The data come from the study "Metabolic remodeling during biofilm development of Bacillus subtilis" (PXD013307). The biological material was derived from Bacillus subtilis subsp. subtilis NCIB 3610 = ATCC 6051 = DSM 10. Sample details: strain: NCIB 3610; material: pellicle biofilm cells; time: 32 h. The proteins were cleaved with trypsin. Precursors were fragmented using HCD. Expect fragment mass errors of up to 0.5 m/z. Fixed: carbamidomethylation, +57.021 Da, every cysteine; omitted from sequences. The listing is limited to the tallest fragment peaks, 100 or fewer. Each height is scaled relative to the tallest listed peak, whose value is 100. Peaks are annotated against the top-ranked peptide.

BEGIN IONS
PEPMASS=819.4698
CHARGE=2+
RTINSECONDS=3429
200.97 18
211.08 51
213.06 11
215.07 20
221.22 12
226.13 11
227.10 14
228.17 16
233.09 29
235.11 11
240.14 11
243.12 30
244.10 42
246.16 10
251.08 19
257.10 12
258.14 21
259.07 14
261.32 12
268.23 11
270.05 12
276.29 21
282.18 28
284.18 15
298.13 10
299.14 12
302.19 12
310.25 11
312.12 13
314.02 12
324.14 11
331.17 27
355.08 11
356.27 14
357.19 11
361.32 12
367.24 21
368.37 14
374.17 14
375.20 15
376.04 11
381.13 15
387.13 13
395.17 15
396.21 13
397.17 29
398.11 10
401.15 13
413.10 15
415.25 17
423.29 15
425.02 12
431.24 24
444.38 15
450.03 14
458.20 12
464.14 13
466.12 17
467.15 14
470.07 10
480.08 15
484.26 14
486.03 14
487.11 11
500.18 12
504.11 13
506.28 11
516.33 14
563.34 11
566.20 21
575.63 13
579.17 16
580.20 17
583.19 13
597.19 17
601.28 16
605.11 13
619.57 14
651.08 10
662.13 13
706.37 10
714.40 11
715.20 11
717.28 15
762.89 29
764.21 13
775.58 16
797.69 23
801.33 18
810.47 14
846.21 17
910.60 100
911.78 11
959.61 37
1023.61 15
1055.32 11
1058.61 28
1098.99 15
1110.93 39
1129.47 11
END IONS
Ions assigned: {"244.10": "y2", "331.17": "y3", "444.38": "y4", "717.28": "y6", "959.61": "y8", "1058.61": "y9", "211.08": "b2", "324.14": "b3", "395.17": "b4", "226.13": "y2-H2O", "227.10": "y2-NH3", "563.34": "b6-NH3", "367.24": "a4", "810.47": "parent-H2O(2+)"}
Suggested sequence: IPLANAVIELCLSPK 99%
Chemical formula: C74H128N18O21S
Monoisotopic mass: 1636.9222 Da
Share of listed intensity explained: 18%
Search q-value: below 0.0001
Protein: Replication-associated recombination protein A (rarA, O34528)
Location: 314-328
Stretches of unproven order: I1-P2, N5-A6, I8-E9, L10-C11, P14-K15